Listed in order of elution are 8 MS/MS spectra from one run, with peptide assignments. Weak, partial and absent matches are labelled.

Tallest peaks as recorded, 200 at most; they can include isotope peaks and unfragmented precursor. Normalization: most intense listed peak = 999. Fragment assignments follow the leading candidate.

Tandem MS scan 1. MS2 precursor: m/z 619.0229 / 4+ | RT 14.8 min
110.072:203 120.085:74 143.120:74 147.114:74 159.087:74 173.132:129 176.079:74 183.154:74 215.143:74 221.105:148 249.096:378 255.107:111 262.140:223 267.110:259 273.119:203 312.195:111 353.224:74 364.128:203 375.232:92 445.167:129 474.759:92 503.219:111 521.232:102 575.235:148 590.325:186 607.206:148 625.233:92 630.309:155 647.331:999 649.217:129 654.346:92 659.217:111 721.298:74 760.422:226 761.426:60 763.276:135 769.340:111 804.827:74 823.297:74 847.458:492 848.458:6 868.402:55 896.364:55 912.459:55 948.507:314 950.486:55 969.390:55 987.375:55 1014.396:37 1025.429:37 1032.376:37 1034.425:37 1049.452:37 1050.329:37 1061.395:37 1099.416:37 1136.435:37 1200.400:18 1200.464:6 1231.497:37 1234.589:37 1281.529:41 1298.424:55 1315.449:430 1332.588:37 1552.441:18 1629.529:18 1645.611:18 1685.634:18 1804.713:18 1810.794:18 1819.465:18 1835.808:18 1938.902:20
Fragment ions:
- y1, 147.114
- y2, 262.140
- y3, 375.232
- y5, 590.325
- y6, 647.331
- y7, 760.422
- y8, 847.458
- y9, 948.507
- y9++, 474.759
- b2, 267.110
- b5, 625.233
- b11, 1315.449
- b13++, 763.276
- y6-NH3, 630.309
- b2-H2O, 249.096
- b3-H2O, 364.128
- b5-H2O, 607.206
- b9-H3PO4, 1032.376
- b11-NH3, 1298.424
- b11-H2O++, 649.217
- b14-H2O++, 804.827
- internal GNT, 273.119
- internal PLT, 312.195
- imm(H), 110.072
- y7 isotope, 761.426
- y8 isotope, 848.458
Candidates, best first:
1. EHDQDSS[Phospho]NHGQPLTSLGNTIDK	50%
2. EHDQDS[Phospho]SNHGQPLTSLGNTIDK	45%
The peaks do not settle the modification site.

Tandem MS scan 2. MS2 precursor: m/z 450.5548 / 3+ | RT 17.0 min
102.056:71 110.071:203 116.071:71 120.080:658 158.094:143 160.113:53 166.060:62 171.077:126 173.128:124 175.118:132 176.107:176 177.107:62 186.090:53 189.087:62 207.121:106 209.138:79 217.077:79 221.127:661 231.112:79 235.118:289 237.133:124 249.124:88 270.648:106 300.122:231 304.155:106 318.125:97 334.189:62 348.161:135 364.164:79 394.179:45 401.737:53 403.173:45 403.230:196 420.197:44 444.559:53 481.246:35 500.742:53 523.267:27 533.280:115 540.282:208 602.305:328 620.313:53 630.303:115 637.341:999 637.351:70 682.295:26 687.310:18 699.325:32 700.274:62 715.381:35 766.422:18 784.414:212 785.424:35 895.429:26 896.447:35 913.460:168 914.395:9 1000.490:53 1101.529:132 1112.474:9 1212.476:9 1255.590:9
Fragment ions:
- y1, 175.118
- y3, 403.230
- y4, 540.282
- y4++, 270.648
- y5, 637.341
- y6, 784.414
- y7, 913.460
- y8, 1000.490
- y8++, 500.742
- y9, 1101.529
- b2, 249.124
- y1-NH3, 158.094
- y4-NH3, 523.267
- y5-NH3, 620.313
- y7-H2O, 895.429
- b2-H2O, 231.112
- a2, 221.127
- p-H2O+++, 444.559
- internal TS-H2O, 171.077
- internal TS, 189.087
- internal HV-CO, 209.138
- internal PH, 235.118
- internal HV, 237.133
- internal PHV, 334.189
- imm(E), 102.056
- imm(H), 110.071
- imm(F), 120.080
- y6 isotope, 785.424
Candidates, best first:
1. TFTSEFPHVER	99%
Intensity explained: 67%
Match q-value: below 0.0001

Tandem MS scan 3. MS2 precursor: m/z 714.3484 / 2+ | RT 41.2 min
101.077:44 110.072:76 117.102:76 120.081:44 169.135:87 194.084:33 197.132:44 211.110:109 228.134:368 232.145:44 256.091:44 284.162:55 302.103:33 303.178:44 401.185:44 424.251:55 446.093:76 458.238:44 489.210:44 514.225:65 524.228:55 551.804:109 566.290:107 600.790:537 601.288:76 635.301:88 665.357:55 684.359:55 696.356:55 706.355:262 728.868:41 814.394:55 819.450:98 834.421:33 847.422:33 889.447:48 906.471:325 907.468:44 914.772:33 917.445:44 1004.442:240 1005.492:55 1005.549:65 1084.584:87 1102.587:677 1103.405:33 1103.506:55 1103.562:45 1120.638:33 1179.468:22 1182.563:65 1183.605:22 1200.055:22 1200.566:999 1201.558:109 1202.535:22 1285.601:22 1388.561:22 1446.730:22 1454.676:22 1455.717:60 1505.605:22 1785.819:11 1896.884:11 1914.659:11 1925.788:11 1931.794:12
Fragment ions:
- y5, 566.290
- y9, 1004.442
- y10, 1103.506
- y11, 1200.566
- y11++, 600.790
- b2, 228.134
- b4, 424.251
- y6-H3PO4, 635.301
- y7-H3PO4, 706.355
- y9-H3PO4, 906.471
- y10-H3PO4, 1005.549
- y11-H3PO4, 1102.587
- y11-H2O, 1182.563
- y11-H3PO4++, 551.804
- b2-NH3, 211.110
- b12-H3PO4, 1183.605
- p-H3PO4++, 665.357
- internal PVS, 284.162
- imm(F), 120.081
- y11++ isotope, 601.288
- y9-H3PO4 isotope, 907.468
Candidates, best first:
1. VQPVSLAS[Phospho]FNSAK	90%
2. VQPVSLASFNS[Phospho]AK	5%
The peaks do not settle the modification site.
Intensity explained: 69%

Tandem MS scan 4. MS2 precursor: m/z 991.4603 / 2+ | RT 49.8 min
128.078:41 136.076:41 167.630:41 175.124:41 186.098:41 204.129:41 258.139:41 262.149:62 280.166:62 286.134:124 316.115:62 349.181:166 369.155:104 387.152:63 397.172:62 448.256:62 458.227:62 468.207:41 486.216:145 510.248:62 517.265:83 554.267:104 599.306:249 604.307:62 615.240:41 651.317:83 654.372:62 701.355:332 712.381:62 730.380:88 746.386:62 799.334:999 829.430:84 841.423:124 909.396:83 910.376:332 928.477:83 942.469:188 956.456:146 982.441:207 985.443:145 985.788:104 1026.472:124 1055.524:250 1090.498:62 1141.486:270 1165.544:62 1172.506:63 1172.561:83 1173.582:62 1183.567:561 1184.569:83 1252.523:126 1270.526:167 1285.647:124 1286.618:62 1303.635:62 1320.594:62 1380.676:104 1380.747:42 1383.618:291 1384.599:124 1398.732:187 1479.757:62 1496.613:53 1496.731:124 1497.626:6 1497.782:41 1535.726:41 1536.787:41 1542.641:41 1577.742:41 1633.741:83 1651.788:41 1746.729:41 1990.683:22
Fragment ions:
- y2, 262.149
- y3, 349.181
- y4, 448.256
- y5, 615.240
- y7, 799.334
- y9, 1026.472
- y10, 1141.486
- y11, 1270.526
- y12, 1383.618
- b4, 387.152
- b5, 486.216
- b6, 599.306
- b7, 712.381
- b8, 841.423
- b9, 956.456
- b10, 1055.524
- b11, 1183.567
- b15, 1633.741
- y5-H3PO4, 517.265
- y6-H3PO4, 604.307
- y7-H3PO4, 701.355
- y8-H3PO4, 829.430
- y8-H2O, 909.396
- y8-NH3, 910.376
- y9-H3PO4, 928.477
- y11-H3PO4, 1172.561
- y11-H2O, 1252.523
- y12-H3PO4, 1285.647
- y13-H3PO4, 1398.732
- y14-H3PO4, 1497.782
- y14-H2O, 1577.742
- b5-H2O, 468.207
- b15-H3PO4, 1535.726
- a5, 458.227
- p-H3PO4++, 942.469
- p-H2O++, 982.441
- internal EGE, 316.115
- b11 isotope, 1184.569
Candidates, best first:
1. AEGEVILEDVQPSS[Phospho]VSSR	85%
2. AEGEVILEDVQPS[Phospho]SVSSR	10%
The peaks do not settle the modification site.
Intensity explained: 71%
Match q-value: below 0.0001

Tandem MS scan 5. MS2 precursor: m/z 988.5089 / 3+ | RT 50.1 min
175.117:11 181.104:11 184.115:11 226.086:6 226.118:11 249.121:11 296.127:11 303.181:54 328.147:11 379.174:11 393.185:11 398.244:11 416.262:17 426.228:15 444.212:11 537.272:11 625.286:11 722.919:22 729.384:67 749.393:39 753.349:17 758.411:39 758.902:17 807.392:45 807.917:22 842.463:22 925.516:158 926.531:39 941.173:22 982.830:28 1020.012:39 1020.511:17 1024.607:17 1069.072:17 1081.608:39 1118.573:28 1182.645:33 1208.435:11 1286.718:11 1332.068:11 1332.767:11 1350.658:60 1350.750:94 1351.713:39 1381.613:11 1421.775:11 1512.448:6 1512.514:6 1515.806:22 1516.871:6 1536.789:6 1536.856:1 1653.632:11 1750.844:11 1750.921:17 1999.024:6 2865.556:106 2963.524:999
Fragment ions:
- y1, 175.117
- y2, 303.181
- y6, 729.384
- y8, 925.516
- y10, 1081.608
- y11, 1182.645
- y13, 1350.750
- y14, 1421.775
- y17, 1750.921
- b5, 625.286
- b14++, 807.392
- b19++, 1020.012
- b14-H3PO4, 1515.806
- b14-H3PO4++, 758.411
- b16-H3PO4++, 842.463
- b21-H3PO4++, 1069.072
- p-NH3+++, 982.830
- p, 2963.524
- b19++ isotope, 1020.511
Candidates, best first:
1. S[Phospho]TSIRQPLIHSQNAPATGVPVPTLDQR	70%
2. STS[Phospho]IRQPLIHSQNAPATGVPVPTLDQR	10%
3. ST[Phospho]SIRQPLIHSQNAPATGVPVPTLDQR	10%
The peaks do not settle the modification site.

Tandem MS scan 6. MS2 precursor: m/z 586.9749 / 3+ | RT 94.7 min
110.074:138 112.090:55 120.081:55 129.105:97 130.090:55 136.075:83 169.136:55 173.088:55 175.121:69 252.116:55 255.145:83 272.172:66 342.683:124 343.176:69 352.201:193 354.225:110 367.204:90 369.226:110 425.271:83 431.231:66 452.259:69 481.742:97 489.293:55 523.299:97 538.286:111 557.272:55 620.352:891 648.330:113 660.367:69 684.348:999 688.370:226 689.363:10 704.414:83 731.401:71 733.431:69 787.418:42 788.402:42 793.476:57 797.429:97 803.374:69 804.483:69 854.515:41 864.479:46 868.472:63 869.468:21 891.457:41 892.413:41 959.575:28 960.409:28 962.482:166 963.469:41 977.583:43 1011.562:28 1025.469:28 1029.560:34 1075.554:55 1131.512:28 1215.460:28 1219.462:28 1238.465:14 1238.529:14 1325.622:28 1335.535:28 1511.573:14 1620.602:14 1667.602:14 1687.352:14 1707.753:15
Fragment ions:
- y1, 175.121
- y2, 272.172
- y3, 369.226
- y6, 684.348
- y6++, 342.683
- y7, 797.429
- y8, 868.472
- b5, 648.330
- b8, 891.457
- b9, 962.482
- b9++, 481.742
- b10, 1075.554
- b10++, 538.286
- y2-NH3, 255.145
- y3-NH3, 352.201
- y4-CH4SO, 452.259
- y5-CH4SO, 523.299
- y6-CH4SO, 620.352
- y7-CH4SO, 733.431
- b3-H3PO4, 354.225
- b7-NH3, 803.374
- b8-H3PO4, 793.476
- b10-H3PO4, 977.583
- b10-H3PO4++, 489.293
- y8 isotope, 869.468
Candidates, best first:
1. RKS[Phospho]PVATAALPAM[Oxidation]PPR	95%
Intensity explained: 64%
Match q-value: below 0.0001

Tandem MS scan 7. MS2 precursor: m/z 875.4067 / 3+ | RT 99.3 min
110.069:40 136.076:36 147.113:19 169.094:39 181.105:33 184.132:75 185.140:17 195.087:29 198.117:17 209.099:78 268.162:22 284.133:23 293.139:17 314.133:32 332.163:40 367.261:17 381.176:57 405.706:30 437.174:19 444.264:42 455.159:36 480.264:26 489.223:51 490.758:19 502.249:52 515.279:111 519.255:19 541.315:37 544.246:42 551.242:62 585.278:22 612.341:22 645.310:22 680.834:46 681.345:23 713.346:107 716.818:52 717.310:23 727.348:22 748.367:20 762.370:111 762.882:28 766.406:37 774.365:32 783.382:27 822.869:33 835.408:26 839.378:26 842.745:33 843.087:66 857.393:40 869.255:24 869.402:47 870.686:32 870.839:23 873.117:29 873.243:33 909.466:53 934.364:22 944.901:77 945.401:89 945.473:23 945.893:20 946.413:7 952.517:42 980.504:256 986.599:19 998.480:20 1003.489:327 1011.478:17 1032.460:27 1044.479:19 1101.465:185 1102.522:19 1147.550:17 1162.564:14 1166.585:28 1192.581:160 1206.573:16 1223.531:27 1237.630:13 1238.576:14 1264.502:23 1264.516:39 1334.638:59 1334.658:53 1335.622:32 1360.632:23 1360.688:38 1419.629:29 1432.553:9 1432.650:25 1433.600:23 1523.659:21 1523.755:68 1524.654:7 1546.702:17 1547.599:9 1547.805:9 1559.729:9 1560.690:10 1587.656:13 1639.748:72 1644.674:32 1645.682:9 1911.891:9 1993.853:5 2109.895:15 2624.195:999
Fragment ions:
- y1, 147.113
- y5, 515.279
- y11, 1101.465
- y11++, 551.242
- y12, 1264.516
- y14, 1432.650
- y14++, 716.818
- y16, 1644.674
- y16++, 822.869
- y19, 1911.891
- b2, 195.087
- b6, 585.278
- b8, 713.346
- b9++, 405.706
- b10, 909.466
- b11, 980.504
- b11++, 490.758
- b13, 1192.581
- b14++, 645.310
- b15, 1360.688
- b15++, 680.834
- b16, 1523.755
- b16++, 762.370
- b22, 2109.895
- y8-H2O, 748.367
- y9-H3PO4, 835.408
- y11-H3PO4, 1003.489
- y11-H3PO4++, 502.249
- y14-H3PO4, 1334.658
- y16-H3PO4, 1546.702
- y21-H2O++, 1011.478
- y25-H3PO4++, 1166.585
- y25-H2O++, 1206.573
- b3-H2O, 314.133
- p-H3PO4+++, 842.745
- p-H2O+++, 869.402
- p, 2624.195
- internal APDP, 381.176
- imm(H), 110.069
- imm(Y), 136.076
- p-H3PO4+++ isotope, 843.087
- y16 isotope, 1645.682
Candidates, best first:
1. GHHGPVGAPVAPDPAYPAS[Phospho]GGHPAAEK	99%
Intensity explained: 64%
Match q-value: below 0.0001

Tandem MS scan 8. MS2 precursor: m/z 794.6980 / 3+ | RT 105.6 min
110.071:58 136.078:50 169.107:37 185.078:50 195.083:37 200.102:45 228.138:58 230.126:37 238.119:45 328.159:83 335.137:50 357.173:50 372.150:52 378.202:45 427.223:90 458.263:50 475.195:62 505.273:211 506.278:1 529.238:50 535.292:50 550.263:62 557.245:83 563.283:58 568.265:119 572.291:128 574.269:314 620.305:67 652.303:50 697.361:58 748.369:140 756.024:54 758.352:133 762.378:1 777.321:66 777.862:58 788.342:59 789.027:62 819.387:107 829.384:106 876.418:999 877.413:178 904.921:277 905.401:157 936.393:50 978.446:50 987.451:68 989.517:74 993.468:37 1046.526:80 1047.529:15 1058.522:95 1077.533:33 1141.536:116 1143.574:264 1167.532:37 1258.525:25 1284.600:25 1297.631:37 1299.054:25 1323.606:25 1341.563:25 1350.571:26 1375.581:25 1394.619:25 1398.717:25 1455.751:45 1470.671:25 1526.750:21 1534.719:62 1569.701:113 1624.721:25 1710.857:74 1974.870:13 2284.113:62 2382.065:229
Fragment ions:
- y5, 505.273
- y6, 620.305
- y7, 748.369
- y8, 819.387
- y9, 876.418
- y10, 989.517
- y11, 1046.526
- y12, 1143.574
- y12++, 572.291
- y17, 1624.721
- y19++, 904.921
- y20++, 978.446
- b2, 200.102
- b3, 328.159
- b4, 427.223
- b5, 574.269
- b7, 758.352
- b8, 829.384
- b10, 987.451
- y12-H2O++, 563.283
- y14-H3PO4, 1297.631
- y15-H3PO4, 1398.717
- y17-H3PO4, 1526.750
- y19-H3PO4, 1710.857
- b5-NH3, 557.245
- b12-H3PO4, 1141.536
- b14-H2O, 1375.581
- p-NH3+++, 789.027
- p, 2382.065
- internal GAQD, 372.150
- y5 isotope, 506.278
- y11 isotope, 1047.529
Candidates, best first:
1. AQQVM[Oxidation]PSAGTAT[Phospho]PGIGAQDGATTR	90%
2. AQQVM[Oxidation]PSAGT[Phospho]ATPGIGAQDGATTR	10%
The peaks do not settle the modification site.
Intensity explained: 63%
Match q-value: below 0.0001

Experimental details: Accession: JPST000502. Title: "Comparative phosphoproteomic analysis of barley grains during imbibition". Sample details: organism: Hordeum vulgare; strain: Golden Promise; material: embryo; extract: phosphopeptide enrichment (HAMMOC, titania). The proteins were cleaved with trypsin. Spectra from TripleTOF 5600.